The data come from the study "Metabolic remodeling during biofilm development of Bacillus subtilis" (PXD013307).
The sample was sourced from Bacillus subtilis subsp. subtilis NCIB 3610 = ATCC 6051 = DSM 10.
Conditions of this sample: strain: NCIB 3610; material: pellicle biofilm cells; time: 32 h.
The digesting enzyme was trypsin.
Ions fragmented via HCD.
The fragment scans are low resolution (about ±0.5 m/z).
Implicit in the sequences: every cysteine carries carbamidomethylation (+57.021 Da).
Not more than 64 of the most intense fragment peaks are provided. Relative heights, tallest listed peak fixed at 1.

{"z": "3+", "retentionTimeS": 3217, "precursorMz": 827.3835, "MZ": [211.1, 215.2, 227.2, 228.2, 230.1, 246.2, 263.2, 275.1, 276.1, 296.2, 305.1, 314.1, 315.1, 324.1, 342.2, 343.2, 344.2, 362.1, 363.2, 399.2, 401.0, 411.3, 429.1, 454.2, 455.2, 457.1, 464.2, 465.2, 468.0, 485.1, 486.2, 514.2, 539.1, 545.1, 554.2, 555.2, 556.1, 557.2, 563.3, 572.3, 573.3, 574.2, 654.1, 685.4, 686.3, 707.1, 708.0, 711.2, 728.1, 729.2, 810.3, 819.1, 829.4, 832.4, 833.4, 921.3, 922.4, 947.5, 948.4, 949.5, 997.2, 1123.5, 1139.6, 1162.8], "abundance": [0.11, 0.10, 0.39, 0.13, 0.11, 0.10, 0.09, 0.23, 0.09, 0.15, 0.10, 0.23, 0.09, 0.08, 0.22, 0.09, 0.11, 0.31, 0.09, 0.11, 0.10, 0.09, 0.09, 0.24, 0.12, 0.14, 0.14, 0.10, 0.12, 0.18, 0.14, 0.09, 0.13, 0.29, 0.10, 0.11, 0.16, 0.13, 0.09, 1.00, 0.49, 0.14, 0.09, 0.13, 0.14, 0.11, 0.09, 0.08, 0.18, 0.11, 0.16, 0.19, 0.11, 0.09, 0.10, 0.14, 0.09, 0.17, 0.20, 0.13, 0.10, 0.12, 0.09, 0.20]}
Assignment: CNPLAGDPEDSYDVDFIPIGTGK
P(correct): 90%
Runners-up: -
Error: +3.0 ppm
Matched intensity: 33%
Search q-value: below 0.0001
Protein match: Kanosamine-6-phosphate phosphatase (ntdB, O07565)
Location: 187-209
Protein's organism: Bacillus subtilis
Fragment ions: 305.1 (y3) | 362.1 (y4) | 572.3 (y6) | 685.4 (y7) | 832.4 (y8) | 947.5 (y9) | 275.1 (b2) | 485.1 (b4) | 556.1 (b5) | 539.1 (b5-NH3) | 711.2 (b7-NH3) | 457.1 (a4 or y5-H2O) | 363.2 (y4 isotope) | 573.3 (y6 isotope)